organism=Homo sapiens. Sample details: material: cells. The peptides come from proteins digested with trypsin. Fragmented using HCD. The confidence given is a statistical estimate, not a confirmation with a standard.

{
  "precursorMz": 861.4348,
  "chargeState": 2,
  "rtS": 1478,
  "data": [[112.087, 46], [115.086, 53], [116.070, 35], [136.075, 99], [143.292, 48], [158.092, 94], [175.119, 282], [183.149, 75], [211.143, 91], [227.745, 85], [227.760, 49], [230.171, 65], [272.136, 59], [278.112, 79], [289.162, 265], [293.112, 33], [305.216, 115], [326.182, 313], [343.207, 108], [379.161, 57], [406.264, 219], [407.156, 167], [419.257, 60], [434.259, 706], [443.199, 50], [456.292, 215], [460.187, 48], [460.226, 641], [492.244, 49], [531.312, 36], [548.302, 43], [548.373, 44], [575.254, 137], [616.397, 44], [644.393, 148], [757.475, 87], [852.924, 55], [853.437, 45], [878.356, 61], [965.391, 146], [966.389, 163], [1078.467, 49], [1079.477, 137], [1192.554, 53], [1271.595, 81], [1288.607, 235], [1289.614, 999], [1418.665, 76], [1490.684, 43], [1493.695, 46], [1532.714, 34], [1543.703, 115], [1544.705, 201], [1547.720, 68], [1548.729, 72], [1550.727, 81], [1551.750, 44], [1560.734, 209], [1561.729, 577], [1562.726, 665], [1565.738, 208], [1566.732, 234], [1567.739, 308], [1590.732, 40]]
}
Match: (+304.21)-EPLLSSSEN(+0.98)GNGGR - very high
PTMs: a TMTpro tag on the N-terminus and deamidation on N9; Share of listed intensity explained: 38%; Bond coverage: 9 of 13; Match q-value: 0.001; Taxon: Homo sapiens; Neutral mass: 1720.855 Da
Ion assignments:
immonium R-NH3 112.087
y_1-NH3 158.092
y_1 175.119
y_3-NH3 272.136
y_3 289.162
intact tag 305.216
a_1 406.264
b_1 434.259
y_5-NH3 443.199
y_5 460.226
b_2 531.312
y_6 575.254
a_3 616.397
b_3 644.393
b_4 757.475
precursor-NH3++ 852.924
y_9 878.356
y_10 965.391
y_10 iso1 966.389
y_11 1078.467
y_13-NH3 1271.595
y_13 1288.607